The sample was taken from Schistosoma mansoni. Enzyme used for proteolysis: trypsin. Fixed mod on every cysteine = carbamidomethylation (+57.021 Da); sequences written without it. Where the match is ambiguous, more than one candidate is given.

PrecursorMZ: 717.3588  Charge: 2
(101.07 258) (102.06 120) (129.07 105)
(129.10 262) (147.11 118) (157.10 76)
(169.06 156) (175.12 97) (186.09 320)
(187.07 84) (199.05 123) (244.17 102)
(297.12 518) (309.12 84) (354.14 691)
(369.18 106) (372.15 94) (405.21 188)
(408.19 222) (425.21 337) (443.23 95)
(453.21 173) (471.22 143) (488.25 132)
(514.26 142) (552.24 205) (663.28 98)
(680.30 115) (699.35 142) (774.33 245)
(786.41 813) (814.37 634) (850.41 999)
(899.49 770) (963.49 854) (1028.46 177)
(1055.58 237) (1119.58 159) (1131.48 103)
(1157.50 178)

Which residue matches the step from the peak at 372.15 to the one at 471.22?
Taking the difference yields 99.07, in agreement with valine (V), residue mass 99.07.

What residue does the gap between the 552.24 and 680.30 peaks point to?
The peaks are 128.06 apart, matching glutamine (Q) with residue mass 128.06.

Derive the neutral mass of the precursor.
1432.703 Da, obtained as 2 × (m/z − 1.00728).

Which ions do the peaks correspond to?
147.11,y1 +K
405.21,y4 +GSN
552.24,y5 +M[Oxidation]
680.30,y6 +Q
850.41,y8 +GL
963.49,y9 +I
1119.58,y11 +GV
187.07,b2 +EG
372.15,b4 +QG
471.22,b5 +V
129.10,y1-H2O
488.25,y5-CH4SO
663.28,y6-NH3
786.41,y8-CH4SO
899.49,y9-CH4SO
1055.58,y11-CH4SO
169.06,b2-H2O
297.12,b3-H2O
354.14,b4-H2O
453.21,b5-H2O
102.06,a1
443.23,a5
157.10,int. GV
186.09,int. GQ
101.07,Q immonium

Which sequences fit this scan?
EGQGVIGLQM[Oxidation]GSNK
Chance of being right: 99%

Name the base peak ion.
The ion y8 accounts for m/z 850.41: the last 8 residues (GLQMGSNK), charge 1+.

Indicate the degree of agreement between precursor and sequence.
The theoretical value, m/z 717.3563, yields a relative error of +3.5 ppm.

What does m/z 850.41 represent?
Peak m/z 850.41 -> y8: the last 8 residues (GLQMGSNK), charge 1+.

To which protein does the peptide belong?
Calponin (G4LUS0), residues 249 to 262; number of other genes with the same peptide: 1.